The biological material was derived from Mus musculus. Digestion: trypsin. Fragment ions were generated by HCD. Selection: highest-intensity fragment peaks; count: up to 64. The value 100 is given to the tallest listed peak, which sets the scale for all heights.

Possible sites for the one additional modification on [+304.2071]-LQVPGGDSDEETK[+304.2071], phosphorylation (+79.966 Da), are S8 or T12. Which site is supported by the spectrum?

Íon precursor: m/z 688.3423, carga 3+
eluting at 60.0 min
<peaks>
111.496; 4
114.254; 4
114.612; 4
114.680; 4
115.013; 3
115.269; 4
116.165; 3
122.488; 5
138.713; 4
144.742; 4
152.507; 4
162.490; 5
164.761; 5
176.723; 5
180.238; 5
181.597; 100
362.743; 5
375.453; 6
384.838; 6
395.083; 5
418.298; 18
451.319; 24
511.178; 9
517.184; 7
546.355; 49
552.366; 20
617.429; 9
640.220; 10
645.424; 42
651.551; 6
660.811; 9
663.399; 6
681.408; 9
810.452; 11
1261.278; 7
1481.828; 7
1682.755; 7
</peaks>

A fit to y2 at 552.366, y3 at 681.408 and y4 at 810.452 is obtained with S8 and not with T12. Site: S8. Peptide: [+304.2071]-LQVPGGDS[+79.9663]DEETK[+304.2071].

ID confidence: high, 99%
Ion assignments:
546.355,b2
645.424,b3
451.319,y1
552.366,y2
418.298,b1
810.452,y4
660.811,y10-H3PO4++
681.408,y3
617.429,a3
663.399,y3-H2O